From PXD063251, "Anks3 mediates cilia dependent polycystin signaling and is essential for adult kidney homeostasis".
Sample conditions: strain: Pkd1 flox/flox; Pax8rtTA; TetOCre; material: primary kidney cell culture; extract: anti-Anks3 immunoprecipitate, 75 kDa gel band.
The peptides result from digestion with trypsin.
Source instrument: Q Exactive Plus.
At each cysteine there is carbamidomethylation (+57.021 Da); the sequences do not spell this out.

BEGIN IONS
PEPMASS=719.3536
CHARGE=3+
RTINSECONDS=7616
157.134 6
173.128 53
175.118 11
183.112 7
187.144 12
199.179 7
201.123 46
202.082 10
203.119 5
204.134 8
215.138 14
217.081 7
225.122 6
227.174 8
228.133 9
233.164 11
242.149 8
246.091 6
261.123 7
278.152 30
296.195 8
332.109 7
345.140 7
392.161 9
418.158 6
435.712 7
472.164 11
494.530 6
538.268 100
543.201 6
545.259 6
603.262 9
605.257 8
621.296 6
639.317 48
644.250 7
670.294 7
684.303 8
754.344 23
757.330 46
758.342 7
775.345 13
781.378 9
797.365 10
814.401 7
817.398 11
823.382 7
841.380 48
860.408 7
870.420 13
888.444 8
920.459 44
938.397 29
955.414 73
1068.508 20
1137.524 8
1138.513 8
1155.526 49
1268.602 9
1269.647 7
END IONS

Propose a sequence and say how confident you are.
1. LSEDSAATLLSINSDTPYMK 99%

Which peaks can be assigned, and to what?
173.128 -> a2 | 183.112 -> b2-H2O | 187.144 -> TL-CO internal | 199.179 -> LL-CO internal | 201.123 -> b2 | 202.082 -> NS internal | 215.138 -> TL internal | 217.081 -> SE internal | 227.174 -> LL internal | 228.133 -> IN internal | 261.123 -> y2-NH3 | 278.152 -> y2 | 332.109 -> SED internal | 345.140 -> DSAA internal | 392.161 -> PYM internal | 418.158 -> NSDT internal | 538.268 -> y4 | 603.262 -> b6 | 621.296 -> y5-H2O | 639.317 -> y5 | 754.344 -> y6 | 757.330 -> b8-H2O | 775.345 -> b8 | 841.380 -> y7 | 870.420 -> b9-H2O | 888.444 -> b9 | 938.397 -> y8-NH3 | 955.414 -> y8 | 1068.508 -> y9 | 1137.524 -> y10-H2O | 1138.513 -> y10-NH3 | 1155.526 -> y10 | 1268.602 -> y11

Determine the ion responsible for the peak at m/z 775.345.
What appears at m/z 775.345 is b8, namely the first 8 residues (LSEDSAAT), charge 1+.

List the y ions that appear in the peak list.
y2, y4, y5, y6, y7, y8, y9, y10 and y11.

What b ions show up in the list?
b2, b6, b8 and b9.